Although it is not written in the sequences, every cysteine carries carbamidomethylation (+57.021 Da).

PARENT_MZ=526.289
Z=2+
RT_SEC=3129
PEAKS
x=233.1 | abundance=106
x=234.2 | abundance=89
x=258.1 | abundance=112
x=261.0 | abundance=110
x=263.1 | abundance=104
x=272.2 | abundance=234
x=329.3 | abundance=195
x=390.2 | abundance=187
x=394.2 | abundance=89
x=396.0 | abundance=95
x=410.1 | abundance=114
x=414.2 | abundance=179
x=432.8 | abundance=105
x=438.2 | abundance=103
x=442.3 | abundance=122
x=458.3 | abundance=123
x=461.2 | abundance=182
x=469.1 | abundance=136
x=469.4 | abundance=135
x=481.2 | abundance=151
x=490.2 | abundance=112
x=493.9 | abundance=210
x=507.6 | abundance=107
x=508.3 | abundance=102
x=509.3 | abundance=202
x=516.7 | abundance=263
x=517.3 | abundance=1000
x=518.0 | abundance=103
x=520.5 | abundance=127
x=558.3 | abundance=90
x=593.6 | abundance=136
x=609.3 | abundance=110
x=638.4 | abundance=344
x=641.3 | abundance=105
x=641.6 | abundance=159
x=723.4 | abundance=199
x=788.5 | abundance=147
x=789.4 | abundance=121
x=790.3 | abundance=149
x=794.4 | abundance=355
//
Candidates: {"TGVATTFINK": 0.90}
Modifications: none
Intensity explained: 29%
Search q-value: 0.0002
Taxon: Prymnesium parvum
Stretches of unproven order: T1-V3, T5-I8, N9-K10
Fragment annotation: 258.1: b3 | 261.0: y2 | 329.3: b4 | 517.3: p-18^2+ | 723.4: y6 | 794.4: y7

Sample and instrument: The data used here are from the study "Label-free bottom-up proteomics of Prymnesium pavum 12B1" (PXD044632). The sample was sourced from Prymnesium parvum. Sample conditions: strain: 12B1; material: lyophilized cell pellet; extract: tryptic peptides (urea/SDS lysate). The peptides result from digestion with trypsin. Instrument: Orbitrap Fusion; fragmentation: CID. Expect fragment mass errors of up to 0.5 m/z.